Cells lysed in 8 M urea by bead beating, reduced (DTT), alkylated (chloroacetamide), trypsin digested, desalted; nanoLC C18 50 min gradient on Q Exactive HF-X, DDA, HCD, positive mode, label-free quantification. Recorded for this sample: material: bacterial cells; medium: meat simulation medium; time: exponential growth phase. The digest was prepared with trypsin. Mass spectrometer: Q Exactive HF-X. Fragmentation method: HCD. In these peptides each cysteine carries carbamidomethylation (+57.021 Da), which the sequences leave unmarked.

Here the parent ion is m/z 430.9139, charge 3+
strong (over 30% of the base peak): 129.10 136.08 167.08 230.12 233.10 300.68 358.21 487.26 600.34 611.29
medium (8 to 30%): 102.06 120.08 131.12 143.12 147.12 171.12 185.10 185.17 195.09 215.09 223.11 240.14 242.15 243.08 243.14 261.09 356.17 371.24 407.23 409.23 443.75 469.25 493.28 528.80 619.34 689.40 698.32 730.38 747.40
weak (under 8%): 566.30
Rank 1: no reliable match